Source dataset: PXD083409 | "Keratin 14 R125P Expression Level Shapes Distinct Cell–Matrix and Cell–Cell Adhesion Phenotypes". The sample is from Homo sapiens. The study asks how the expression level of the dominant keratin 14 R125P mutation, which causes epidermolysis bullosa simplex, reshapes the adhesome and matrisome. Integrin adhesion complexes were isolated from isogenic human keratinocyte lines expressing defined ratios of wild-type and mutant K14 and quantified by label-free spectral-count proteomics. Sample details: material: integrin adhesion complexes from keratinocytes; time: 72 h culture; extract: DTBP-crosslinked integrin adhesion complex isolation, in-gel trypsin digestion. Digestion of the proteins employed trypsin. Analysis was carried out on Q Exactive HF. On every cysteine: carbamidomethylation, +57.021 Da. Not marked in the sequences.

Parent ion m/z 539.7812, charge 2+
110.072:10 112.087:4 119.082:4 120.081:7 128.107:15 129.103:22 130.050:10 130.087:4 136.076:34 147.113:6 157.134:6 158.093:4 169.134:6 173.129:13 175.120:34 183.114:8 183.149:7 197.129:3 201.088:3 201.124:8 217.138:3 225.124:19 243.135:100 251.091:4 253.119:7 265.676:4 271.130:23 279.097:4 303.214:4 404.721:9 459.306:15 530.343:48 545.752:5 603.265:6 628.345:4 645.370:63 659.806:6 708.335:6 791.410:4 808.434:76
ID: (ac)-DLYDAGVKR - 75%
Measured neutral mass: 1077.548 Da
Fragment matches: Imm-R-NH3 (112.087), a1+ (130.050), Imm-Y (136.076), y1-NH3+ (158.093), y1+ (175.120), a2+ (243.135), b2-H2O+ (253.119), y5++ (265.676), b2+ (271.130), int YD (279.097), y2+ (303.214), y7++ (404.721), y4+ (459.306), y5+ (530.343), y6-NH3+ (628.345), y6+ (645.370), y7-NH3+ (791.410), y7+ (808.434)